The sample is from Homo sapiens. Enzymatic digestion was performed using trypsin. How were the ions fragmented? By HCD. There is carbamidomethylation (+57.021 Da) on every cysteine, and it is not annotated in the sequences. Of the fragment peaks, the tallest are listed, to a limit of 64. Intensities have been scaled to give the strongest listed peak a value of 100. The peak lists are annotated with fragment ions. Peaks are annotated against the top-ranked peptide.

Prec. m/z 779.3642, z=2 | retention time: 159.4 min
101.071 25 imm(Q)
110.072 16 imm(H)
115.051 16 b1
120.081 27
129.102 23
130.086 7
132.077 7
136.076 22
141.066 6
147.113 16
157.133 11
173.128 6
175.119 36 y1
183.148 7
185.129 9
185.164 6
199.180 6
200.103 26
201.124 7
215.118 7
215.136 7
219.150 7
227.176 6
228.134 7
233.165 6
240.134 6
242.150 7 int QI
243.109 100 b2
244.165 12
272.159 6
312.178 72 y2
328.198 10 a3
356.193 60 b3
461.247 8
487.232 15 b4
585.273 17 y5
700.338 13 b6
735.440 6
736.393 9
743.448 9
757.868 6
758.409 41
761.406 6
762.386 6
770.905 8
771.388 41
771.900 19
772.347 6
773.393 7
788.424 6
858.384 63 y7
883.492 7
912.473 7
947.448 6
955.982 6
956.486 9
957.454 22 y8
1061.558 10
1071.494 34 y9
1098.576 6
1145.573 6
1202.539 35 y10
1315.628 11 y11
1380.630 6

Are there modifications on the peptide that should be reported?
Yes, list carbamylation on the N-terminus.

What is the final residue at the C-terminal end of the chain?
Arginine, i.e. R.

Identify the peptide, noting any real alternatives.
(carb)-AQIMNVSWSADHR
P(correct): 99%

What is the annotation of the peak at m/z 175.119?
The ion observed at m/z 175.119 is y1. It represents the last residue (R), charge 1+.

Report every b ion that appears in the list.
b1, b2, b3, b4 and b6.

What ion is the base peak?
m/z 243.109 = b2; the first 2 residues (AQ), charge 1+.